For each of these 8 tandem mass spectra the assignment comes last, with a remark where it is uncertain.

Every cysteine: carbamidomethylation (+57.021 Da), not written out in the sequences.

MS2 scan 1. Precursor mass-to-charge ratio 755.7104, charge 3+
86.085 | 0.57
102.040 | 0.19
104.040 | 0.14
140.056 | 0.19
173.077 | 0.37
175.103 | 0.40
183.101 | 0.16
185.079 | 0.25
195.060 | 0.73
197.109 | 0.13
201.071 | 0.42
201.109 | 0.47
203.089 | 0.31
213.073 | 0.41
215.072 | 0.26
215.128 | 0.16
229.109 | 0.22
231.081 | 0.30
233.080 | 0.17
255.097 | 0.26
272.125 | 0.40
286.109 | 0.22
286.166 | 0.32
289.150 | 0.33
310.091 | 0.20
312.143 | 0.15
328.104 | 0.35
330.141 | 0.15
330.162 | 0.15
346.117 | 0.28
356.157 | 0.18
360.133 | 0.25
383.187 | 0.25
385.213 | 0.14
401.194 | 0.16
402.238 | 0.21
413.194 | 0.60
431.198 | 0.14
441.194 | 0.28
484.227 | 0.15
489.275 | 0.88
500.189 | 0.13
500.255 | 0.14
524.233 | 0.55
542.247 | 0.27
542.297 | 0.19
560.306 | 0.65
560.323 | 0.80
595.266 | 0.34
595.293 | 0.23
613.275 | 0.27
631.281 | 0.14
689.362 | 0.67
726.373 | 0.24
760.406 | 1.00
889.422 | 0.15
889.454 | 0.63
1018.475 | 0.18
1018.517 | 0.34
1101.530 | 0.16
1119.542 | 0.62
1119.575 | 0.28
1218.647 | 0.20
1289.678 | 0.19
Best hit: ETDITALMTAVTEEAEASLNR
Certainty: 0.90
Elemental formula: C93H157N25O38S; Precursor error: +11.1 ppm; Share of listed intensity explained: 31%
Fragment matches:
86.085 | 0.57 = ?
102.040 | 0.19 = ?
104.040 | 0.14 = ?
140.056 | 0.19 = ?
173.077 | 0.37 = ?
175.103 | 0.40 = ?
183.101 | 0.16 = ?
185.079 | 0.25 = ?
195.060 | 0.73 = ?
197.109 | 0.13 = ?
201.071 | 0.42 = ?
201.109 | 0.47 = ?
203.089 | 0.31 = ?
213.073 | 0.41 = ?
215.072 | 0.26 = ?
215.128 | 0.16 = ?
229.109 | 0.22 = ?
231.081 | 0.30 = ?
233.080 | 0.17 = ?
255.097 | 0.26 = ?
272.125 | 0.40 = internal AEA
286.109 | 0.22 = ?
286.166 | 0.32 = ?
289.150 | 0.33 = ?
310.091 | 0.20 = ?
312.143 | 0.15 = ?
328.104 | 0.35 = ?
330.141 | 0.15 = ?
330.162 | 0.15 = ?
346.117 | 0.28 = ?
356.157 | 0.18 = ?
360.133 | 0.25 = ?
383.187 | 0.25 = ?
385.213 | 0.14 = y3-NH3
401.194 | 0.16 = ?
402.238 | 0.21 = ?
413.194 | 0.60 = ?
431.198 | 0.14 = ?
441.194 | 0.28 = b4-H2O
484.227 | 0.15 = ?
489.275 | 0.88 = y4
500.189 | 0.13 = ?
500.255 | 0.14 = ?
524.233 | 0.55 = ?
542.247 | 0.27 = b5-H2O
542.297 | 0.19 = y5-H2O
560.306 | 0.65 = ?
560.323 | 0.80 = y5
595.266 | 0.34 = ?
595.293 | 0.23 = ?
613.275 | 0.27 = b6-H2O
631.281 | 0.14 = b6
689.362 | 0.67 = y6
726.373 | 0.24 = b7-H2O
760.406 | 1.00 = y7
889.422 | 0.15 = y8
889.454 | 0.63 = ?
1018.475 | 0.18 = y9
1018.517 | 0.34 = ?
1101.530 | 0.16 = y10-H2O
1119.542 | 0.62 = y10
1119.575 | 0.28 = ?
1218.647 | 0.20 = ?
1289.678 | 0.19 = ?

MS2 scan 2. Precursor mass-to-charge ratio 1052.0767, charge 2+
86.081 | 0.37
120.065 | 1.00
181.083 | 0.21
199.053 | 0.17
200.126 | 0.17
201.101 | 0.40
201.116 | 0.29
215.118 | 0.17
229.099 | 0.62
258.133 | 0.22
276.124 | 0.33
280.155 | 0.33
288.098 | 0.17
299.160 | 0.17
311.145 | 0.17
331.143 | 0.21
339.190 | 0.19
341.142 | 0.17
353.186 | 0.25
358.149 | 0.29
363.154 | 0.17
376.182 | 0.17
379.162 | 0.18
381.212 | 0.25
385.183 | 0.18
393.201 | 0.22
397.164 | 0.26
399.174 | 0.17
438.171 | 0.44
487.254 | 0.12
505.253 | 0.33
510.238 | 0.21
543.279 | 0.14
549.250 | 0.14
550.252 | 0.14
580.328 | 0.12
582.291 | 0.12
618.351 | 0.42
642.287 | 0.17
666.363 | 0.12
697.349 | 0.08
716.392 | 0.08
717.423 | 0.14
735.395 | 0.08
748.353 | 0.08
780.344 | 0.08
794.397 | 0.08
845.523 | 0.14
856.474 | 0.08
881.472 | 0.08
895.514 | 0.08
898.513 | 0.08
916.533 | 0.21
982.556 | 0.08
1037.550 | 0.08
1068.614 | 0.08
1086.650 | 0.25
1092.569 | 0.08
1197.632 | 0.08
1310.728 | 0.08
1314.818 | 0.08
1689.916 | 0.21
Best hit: DLFQSPTVEGLAQVIASAEK
Certainty: 0.60
Not ruled out: none of these, probability 0.40
Fragment matches:
86.081 | 0.37 = ?
120.065 | 1.00 = ?
181.083 | 0.21 = ?
199.053 | 0.17 = ?
200.126 | 0.17 = ?
201.101 | 0.40 = ?
201.116 | 0.29 = ?
215.118 | 0.17 = ?
229.099 | 0.62 = ?
258.133 | 0.22 = ?
276.124 | 0.33 = ?
280.155 | 0.33 = ?
288.098 | 0.17 = ?
299.160 | 0.17 = ?
311.145 | 0.17 = ?
331.143 | 0.21 = ?
339.190 | 0.19 = ?
341.142 | 0.17 = ?
353.186 | 0.25 = ?
358.149 | 0.29 = ?
363.154 | 0.17 = ?
376.182 | 0.17 = b3
379.162 | 0.18 = ?
381.212 | 0.25 = ?
385.183 | 0.18 = ?
393.201 | 0.22 = ?
397.164 | 0.26 = ?
399.174 | 0.17 = ?
438.171 | 0.44 = ?
487.254 | 0.12 = y5-H2O
505.253 | 0.33 = y5
510.238 | 0.21 = ?
543.279 | 0.14 = ?
549.250 | 0.14 = ?
550.252 | 0.14 = ?
580.328 | 0.12 = ?
582.291 | 0.12 = ?
618.351 | 0.42 = y6
642.287 | 0.17 = ?
666.363 | 0.12 = ?
697.349 | 0.08 = ?
716.392 | 0.08 = ?
717.423 | 0.14 = y7
735.395 | 0.08 = ?
748.353 | 0.08 = ?
780.344 | 0.08 = ?
794.397 | 0.08 = ?
845.523 | 0.14 = ?
856.474 | 0.08 = ?
881.472 | 0.08 = ?
895.514 | 0.08 = ?
898.513 | 0.08 = y9-H2O
916.533 | 0.21 = ?
982.556 | 0.08 = ?
1037.550 | 0.08 = ?
1068.614 | 0.08 = y11-H2O
1086.650 | 0.25 = ?
1092.569 | 0.08 = ?
1197.632 | 0.08 = y12-H2O
1310.728 | 0.08 = ?
1314.818 | 0.08 = ?
1689.916 | 0.21 = ?

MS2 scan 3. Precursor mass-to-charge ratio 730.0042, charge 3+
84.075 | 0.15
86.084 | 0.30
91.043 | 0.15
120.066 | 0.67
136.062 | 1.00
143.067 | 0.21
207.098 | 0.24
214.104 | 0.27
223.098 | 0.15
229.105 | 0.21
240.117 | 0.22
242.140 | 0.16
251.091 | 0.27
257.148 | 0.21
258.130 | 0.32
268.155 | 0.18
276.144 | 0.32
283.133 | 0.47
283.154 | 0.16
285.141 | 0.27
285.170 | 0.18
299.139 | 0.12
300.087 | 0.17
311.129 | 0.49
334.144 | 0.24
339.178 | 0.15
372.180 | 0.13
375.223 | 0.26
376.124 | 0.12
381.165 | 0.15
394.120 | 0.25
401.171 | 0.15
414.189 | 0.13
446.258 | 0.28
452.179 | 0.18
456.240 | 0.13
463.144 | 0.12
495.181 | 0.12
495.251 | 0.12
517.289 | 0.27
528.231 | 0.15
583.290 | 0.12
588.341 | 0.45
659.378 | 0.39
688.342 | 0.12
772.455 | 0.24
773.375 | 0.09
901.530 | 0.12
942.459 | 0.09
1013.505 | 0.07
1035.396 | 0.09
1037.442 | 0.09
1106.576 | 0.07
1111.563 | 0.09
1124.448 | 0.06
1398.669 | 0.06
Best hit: FYAFDYDDSYEIAAAAVEK
Certainty: 0.90
Elemental formula: C102H138N20O34; Precursor error: +10.2 ppm; Share of listed intensity explained: 16%
Fragment matches:
84.075 | 0.15 = ?
86.084 | 0.30 = ?
91.043 | 0.15 = ?
120.066 | 0.67 = ?
136.062 | 1.00 = ?
143.067 | 0.21 = ?
207.098 | 0.24 = ?
214.104 | 0.27 = ?
223.098 | 0.15 = ?
229.105 | 0.21 = ?
240.117 | 0.22 = ?
242.140 | 0.16 = ?
251.091 | 0.27 = ?
257.148 | 0.21 = ?
258.130 | 0.32 = ?
268.155 | 0.18 = ?
276.144 | 0.32 = ?
283.133 | 0.47 = ?
283.154 | 0.16 = ?
285.141 | 0.27 = ?
285.170 | 0.18 = ?
299.139 | 0.12 = ?
300.087 | 0.17 = ?
311.129 | 0.49 = ?
334.144 | 0.24 = ?
339.178 | 0.15 = ?
372.180 | 0.13 = ?
375.223 | 0.26 = y3
376.124 | 0.12 = ?
381.165 | 0.15 = ?
394.120 | 0.25 = ?
401.171 | 0.15 = ?
414.189 | 0.13 = ?
446.258 | 0.28 = y4
452.179 | 0.18 = ?
456.240 | 0.13 = ?
463.144 | 0.12 = ?
495.181 | 0.12 = ?
495.251 | 0.12 = ?
517.289 | 0.27 = y5
528.231 | 0.15 = ?
583.290 | 0.12 = ?
588.341 | 0.45 = y6
659.378 | 0.39 = y7
688.342 | 0.12 = ?
772.455 | 0.24 = y8
773.375 | 0.09 = ?
901.530 | 0.12 = ?
942.459 | 0.09 = ?
1013.505 | 0.07 = ?
1035.396 | 0.09 = ?
1037.442 | 0.09 = ?
1106.576 | 0.07 = ?
1111.563 | 0.09 = ?
1124.448 | 0.06 = ?
1398.669 | 0.06 = ?

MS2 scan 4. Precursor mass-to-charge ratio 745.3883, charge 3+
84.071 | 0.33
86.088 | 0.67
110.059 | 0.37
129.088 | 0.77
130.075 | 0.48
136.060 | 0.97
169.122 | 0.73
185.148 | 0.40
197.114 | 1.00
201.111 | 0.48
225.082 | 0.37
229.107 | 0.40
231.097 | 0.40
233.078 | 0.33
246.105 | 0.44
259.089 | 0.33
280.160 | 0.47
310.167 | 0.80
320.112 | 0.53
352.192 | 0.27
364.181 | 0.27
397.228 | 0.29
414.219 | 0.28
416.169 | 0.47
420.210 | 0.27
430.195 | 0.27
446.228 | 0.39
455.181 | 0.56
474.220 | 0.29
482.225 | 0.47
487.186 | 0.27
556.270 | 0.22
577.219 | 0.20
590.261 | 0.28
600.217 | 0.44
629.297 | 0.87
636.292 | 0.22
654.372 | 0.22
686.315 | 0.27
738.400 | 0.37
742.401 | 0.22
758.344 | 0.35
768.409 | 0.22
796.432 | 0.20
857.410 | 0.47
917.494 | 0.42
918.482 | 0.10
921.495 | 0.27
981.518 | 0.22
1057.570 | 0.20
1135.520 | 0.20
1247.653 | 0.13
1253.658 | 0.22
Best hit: GQPVLGKDDAPVTVVEFGDYK
Certainty: 0.90
Elemental formula: C101H156N24O33; Precursor error: +7.3 ppm; Share of listed intensity explained: 14%
Fragment matches:
84.071 | 0.33 = ?
86.088 | 0.67 = ?
110.059 | 0.37 = ?
129.088 | 0.77 = ?
130.075 | 0.48 = ?
136.060 | 0.97 = ?
169.122 | 0.73 = ?
185.148 | 0.40 = ?
197.114 | 1.00 = ?
201.111 | 0.48 = ?
225.082 | 0.37 = ?
229.107 | 0.40 = ?
231.097 | 0.40 = ?
233.078 | 0.33 = ?
246.105 | 0.44 = ?
259.089 | 0.33 = ?
280.160 | 0.47 = ?
310.167 | 0.80 = ?
320.112 | 0.53 = ?
352.192 | 0.27 = ?
364.181 | 0.27 = ?
397.228 | 0.29 = ?
414.219 | 0.28 = ?
416.169 | 0.47 = ?
420.210 | 0.27 = y7-H2O^2+
430.195 | 0.27 = ?
446.228 | 0.39 = ?
455.181 | 0.56 = ?
474.220 | 0.29 = ?
482.225 | 0.47 = y4
487.186 | 0.27 = ?
556.270 | 0.22 = ?
577.219 | 0.20 = ?
590.261 | 0.28 = ?
600.217 | 0.44 = ?
629.297 | 0.87 = y5
636.292 | 0.22 = ?
654.372 | 0.22 = ?
686.315 | 0.27 = ?
738.400 | 0.37 = ?
742.401 | 0.22 = ?
758.344 | 0.35 = y6
768.409 | 0.22 = ?
796.432 | 0.20 = ?
857.410 | 0.47 = y7
917.494 | 0.42 = ?
918.482 | 0.10 = y17-NH3^2+
921.495 | 0.27 = ?
981.518 | 0.22 = b10
1057.570 | 0.20 = ?
1135.520 | 0.20 = ?
1247.653 | 0.13 = ?
1253.658 | 0.22 = y11

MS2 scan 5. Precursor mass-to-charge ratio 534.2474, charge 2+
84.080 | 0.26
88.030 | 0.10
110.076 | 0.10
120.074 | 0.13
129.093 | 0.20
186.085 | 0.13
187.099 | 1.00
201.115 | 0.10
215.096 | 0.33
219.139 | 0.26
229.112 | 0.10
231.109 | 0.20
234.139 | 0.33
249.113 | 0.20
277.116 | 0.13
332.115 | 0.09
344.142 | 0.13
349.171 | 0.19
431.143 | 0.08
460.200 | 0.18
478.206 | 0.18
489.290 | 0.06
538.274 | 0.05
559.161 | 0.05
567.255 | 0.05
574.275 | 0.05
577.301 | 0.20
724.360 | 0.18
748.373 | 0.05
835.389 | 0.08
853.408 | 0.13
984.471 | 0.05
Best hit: DVEFVEDSK
Certainty: 0.99
Elemental formula: C46H70N10O19; Precursor error: -1.5 ppm; Share of listed intensity explained: 24%
Fragment matches:
84.080 | 0.26 = Imm-K-NH3
88.030 | 0.10 = ?
110.076 | 0.10 = ?
120.074 | 0.13 = ?
129.093 | 0.20 = ?
186.085 | 0.13 = ?
187.099 | 1.00 = ?
201.115 | 0.10 = ?
215.096 | 0.33 = ?
219.139 | 0.26 = ?
229.112 | 0.10 = ?
231.109 | 0.20 = ?
234.139 | 0.33 = ?
249.113 | 0.20 = ?
277.116 | 0.13 = ?
332.115 | 0.09 = ?
344.142 | 0.13 = b3
349.171 | 0.19 = y3
431.143 | 0.08 = ?
460.200 | 0.18 = y4-H2O
478.206 | 0.18 = y4
489.290 | 0.06 = ?
538.274 | 0.05 = ?
559.161 | 0.05 = ?
567.255 | 0.05 = ?
574.275 | 0.05 = ?
577.301 | 0.20 = ?
724.360 | 0.18 = y6
748.373 | 0.05 = ?
835.389 | 0.08 = y7-H2O
853.408 | 0.13 = y7
984.471 | 0.05 = ?

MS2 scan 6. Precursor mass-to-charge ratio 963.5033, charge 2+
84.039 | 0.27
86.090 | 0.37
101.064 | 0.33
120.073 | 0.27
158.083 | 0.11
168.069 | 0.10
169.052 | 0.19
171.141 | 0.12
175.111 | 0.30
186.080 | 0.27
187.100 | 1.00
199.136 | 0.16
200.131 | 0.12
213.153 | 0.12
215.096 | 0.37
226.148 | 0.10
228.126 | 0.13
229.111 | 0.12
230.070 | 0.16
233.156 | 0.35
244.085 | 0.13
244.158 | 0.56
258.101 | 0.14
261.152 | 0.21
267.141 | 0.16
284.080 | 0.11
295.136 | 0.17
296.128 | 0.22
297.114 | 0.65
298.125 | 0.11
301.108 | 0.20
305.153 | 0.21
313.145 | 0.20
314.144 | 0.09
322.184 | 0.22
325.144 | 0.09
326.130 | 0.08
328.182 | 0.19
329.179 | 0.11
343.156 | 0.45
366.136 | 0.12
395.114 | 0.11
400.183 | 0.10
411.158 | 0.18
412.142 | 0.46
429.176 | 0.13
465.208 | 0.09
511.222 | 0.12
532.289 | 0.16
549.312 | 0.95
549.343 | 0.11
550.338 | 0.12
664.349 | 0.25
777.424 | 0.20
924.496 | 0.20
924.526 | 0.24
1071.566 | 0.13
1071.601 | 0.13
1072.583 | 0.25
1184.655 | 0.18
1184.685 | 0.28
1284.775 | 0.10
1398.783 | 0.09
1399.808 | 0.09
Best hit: DVQGQDVLFFIDNIFR
Certainty: 0.99
Elemental formula: C89H132N22O26; Precursor error: +12.3 ppm; Share of listed intensity explained: 24%
Fragment matches:
84.039 | 0.27 = ?
86.090 | 0.37 = ?
101.064 | 0.33 = ?
120.073 | 0.27 = ?
158.083 | 0.11 = ?
168.069 | 0.10 = ?
169.052 | 0.19 = ?
171.141 | 0.12 = ?
175.111 | 0.30 = ?
186.080 | 0.27 = ?
187.100 | 1.00 = ?
199.136 | 0.16 = ?
200.131 | 0.12 = ?
213.153 | 0.12 = ?
215.096 | 0.37 = ?
226.148 | 0.10 = ?
228.126 | 0.13 = ?
229.111 | 0.12 = ?
230.070 | 0.16 = ?
233.156 | 0.35 = ?
244.085 | 0.13 = ?
244.158 | 0.56 = ?
258.101 | 0.14 = ?
261.152 | 0.21 = ?
267.141 | 0.16 = ?
284.080 | 0.11 = ?
295.136 | 0.17 = ?
296.128 | 0.22 = ?
297.114 | 0.65 = ?
298.125 | 0.11 = ?
301.108 | 0.20 = ?
305.153 | 0.21 = ?
313.145 | 0.20 = ?
314.144 | 0.09 = internal QGQ
322.184 | 0.22 = y2
325.144 | 0.09 = b3-H2O
326.130 | 0.08 = b3-NH3
328.182 | 0.19 = ?
329.179 | 0.11 = ?
343.156 | 0.45 = b3
366.136 | 0.12 = ?
395.114 | 0.11 = ?
400.183 | 0.10 = b4
411.158 | 0.18 = ?
412.142 | 0.46 = ?
429.176 | 0.13 = internal QGQD
465.208 | 0.09 = ?
511.222 | 0.12 = b5-NH3
532.289 | 0.16 = y4-NH3
549.312 | 0.95 = y4
549.343 | 0.11 = ?
550.338 | 0.12 = ?
664.349 | 0.25 = y5
777.424 | 0.20 = y6
924.496 | 0.20 = y7
924.526 | 0.24 = ?
1071.566 | 0.13 = y8
1071.601 | 0.13 = ?
1072.583 | 0.25 = ?
1184.655 | 0.18 = y9
1184.685 | 0.28 = ?
1284.775 | 0.10 = ?
1398.783 | 0.09 = ?
1399.808 | 0.09 = ?

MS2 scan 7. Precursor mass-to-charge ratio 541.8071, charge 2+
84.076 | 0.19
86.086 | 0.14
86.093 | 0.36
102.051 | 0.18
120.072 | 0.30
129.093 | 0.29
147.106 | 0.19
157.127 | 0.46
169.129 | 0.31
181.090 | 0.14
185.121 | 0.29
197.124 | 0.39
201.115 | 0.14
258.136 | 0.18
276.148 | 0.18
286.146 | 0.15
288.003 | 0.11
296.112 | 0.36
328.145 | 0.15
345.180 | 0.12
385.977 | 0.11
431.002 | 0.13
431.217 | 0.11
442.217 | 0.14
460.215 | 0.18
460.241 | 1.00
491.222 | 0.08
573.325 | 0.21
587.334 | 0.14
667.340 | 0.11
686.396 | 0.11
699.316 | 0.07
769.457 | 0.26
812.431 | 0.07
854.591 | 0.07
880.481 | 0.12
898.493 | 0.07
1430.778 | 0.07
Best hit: ALEPVIPSEK
Certainty: 0.90
Elemental formula: C49H83N11O16; Precursor error: -2.1 ppm; Share of listed intensity explained: 23%
Fragment matches:
84.076 | 0.19 = ?
86.086 | 0.14 = ?
86.093 | 0.36 = ?
102.051 | 0.18 = ?
120.072 | 0.30 = ?
129.093 | 0.29 = ?
147.106 | 0.19 = ?
157.127 | 0.46 = ?
169.129 | 0.31 = ?
181.090 | 0.14 = ?
185.121 | 0.29 = ?
197.124 | 0.39 = ?
201.115 | 0.14 = ?
258.136 | 0.18 = ?
276.148 | 0.18 = ?
286.146 | 0.15 = ?
288.003 | 0.11 = ?
296.112 | 0.36 = ?
328.145 | 0.15 = ?
345.180 | 0.12 = y3-H2O
385.977 | 0.11 = ?
431.002 | 0.13 = ?
431.217 | 0.11 = ?
442.217 | 0.14 = ?
460.215 | 0.18 = ?
460.241 | 1.00 = y4
491.222 | 0.08 = ?
573.325 | 0.21 = y5
587.334 | 0.14 = ?
667.340 | 0.11 = ?
686.396 | 0.11 = ?
699.316 | 0.07 = ?
769.457 | 0.26 = y7
812.431 | 0.07 = ?
854.591 | 0.07 = ?
880.481 | 0.12 = y8-H2O
898.493 | 0.07 = y8
1430.778 | 0.07 = ?

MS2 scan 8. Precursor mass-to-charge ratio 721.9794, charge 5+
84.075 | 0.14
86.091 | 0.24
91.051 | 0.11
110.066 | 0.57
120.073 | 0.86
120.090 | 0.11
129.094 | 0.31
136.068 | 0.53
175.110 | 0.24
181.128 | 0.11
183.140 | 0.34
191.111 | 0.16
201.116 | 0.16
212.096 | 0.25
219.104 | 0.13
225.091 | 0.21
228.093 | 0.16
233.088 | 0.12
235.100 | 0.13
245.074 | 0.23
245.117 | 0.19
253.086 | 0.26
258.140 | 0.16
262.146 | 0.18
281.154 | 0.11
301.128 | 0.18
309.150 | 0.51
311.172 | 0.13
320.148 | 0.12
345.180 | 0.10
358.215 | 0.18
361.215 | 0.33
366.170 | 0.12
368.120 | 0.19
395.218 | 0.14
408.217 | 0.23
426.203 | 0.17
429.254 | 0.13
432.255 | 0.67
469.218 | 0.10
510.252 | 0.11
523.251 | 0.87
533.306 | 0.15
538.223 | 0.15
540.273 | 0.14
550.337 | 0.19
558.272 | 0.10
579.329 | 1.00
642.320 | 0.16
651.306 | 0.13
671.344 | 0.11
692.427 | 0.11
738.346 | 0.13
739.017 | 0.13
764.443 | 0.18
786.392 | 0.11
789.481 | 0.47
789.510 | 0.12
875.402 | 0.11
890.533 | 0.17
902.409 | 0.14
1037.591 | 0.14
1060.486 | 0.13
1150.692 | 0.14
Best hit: KLPPNVDFYSASVYHSLGIDHDLFTPIFAVSR
Certainty: 0.60
Not ruled out: none of these, probability 0.40
Fragment matches:
84.075 | 0.14 = ?
86.091 | 0.24 = ?
91.051 | 0.11 = ?
110.066 | 0.57 = ?
120.073 | 0.86 = ?
120.090 | 0.11 = ?
129.094 | 0.31 = ?
136.068 | 0.53 = ?
175.110 | 0.24 = ?
181.128 | 0.11 = ?
183.140 | 0.34 = ?
191.111 | 0.16 = ?
201.116 | 0.16 = ?
212.096 | 0.25 = ?
219.104 | 0.13 = ?
225.091 | 0.21 = ?
228.093 | 0.16 = ?
233.088 | 0.12 = ?
235.100 | 0.13 = ?
245.074 | 0.23 = ?
245.117 | 0.19 = ?
253.086 | 0.26 = ?
258.140 | 0.16 = ?
262.146 | 0.18 = ?
281.154 | 0.11 = ?
301.128 | 0.18 = ?
309.150 | 0.51 = ?
311.172 | 0.13 = ?
320.148 | 0.12 = ?
345.180 | 0.10 = ?
358.215 | 0.18 = ?
361.215 | 0.33 = y3
366.170 | 0.12 = ?
368.120 | 0.19 = ?
395.218 | 0.14 = ?
408.217 | 0.23 = ?
426.203 | 0.17 = ?
429.254 | 0.13 = ?
432.255 | 0.67 = y4
469.218 | 0.10 = ?
510.252 | 0.11 = ?
523.251 | 0.87 = ?
533.306 | 0.15 = b5-NH3
538.223 | 0.15 = ?
540.273 | 0.14 = ?
550.337 | 0.19 = b5
558.272 | 0.10 = ?
579.329 | 1.00 = y5
642.320 | 0.16 = ?
651.306 | 0.13 = ?
671.344 | 0.11 = ?
692.427 | 0.11 = y6
738.346 | 0.13 = ?
739.017 | 0.13 = ?
764.443 | 0.18 = b7
786.392 | 0.11 = ?
789.481 | 0.47 = y7
789.510 | 0.12 = ?
875.402 | 0.11 = ?
890.533 | 0.17 = ?
902.409 | 0.14 = ?
1037.591 | 0.14 = y9
1060.486 | 0.13 = ?
1150.692 | 0.14 = ?

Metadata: The sample was sourced from Bacillus subtilis. Enzyme used for proteolysis: trypsin. Mass spectrometer used: TripleTOF 5600.